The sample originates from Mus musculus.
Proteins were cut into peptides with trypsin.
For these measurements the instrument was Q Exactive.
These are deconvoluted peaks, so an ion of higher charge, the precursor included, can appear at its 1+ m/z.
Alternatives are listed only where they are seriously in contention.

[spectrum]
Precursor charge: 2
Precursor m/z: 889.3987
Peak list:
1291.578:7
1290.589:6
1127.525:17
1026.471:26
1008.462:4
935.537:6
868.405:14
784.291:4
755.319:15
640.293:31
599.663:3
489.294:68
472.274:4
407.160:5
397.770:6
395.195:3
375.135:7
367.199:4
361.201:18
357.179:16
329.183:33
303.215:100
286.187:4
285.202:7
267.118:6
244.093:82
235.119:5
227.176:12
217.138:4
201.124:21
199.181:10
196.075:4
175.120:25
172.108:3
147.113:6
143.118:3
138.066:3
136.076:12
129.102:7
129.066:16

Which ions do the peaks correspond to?
129.066 is b2, 129.102 is y1-H2O, 136.076 is immonium Y, 147.113 is y1, 244.093 is b3, 286.187 is y2-NH3, 303.215 is y2, 329.183 is a4, 357.179 is b4, 472.274 is y3-NH3, 489.294 is y3, 640.293 is y4, 755.319 is y5, 868.405 is y6, 1008.462 is y8-H2O, 1026.471 is y8, 1127.525 is y9, 1290.589 is y10

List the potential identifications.
* GADIMYTGTLDC[+47.9847]WRK (90%)

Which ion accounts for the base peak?
mz=303.215; ion=y2; description=the last 2 residues (RK), charge 1+

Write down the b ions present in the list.
b2, b3 and b4.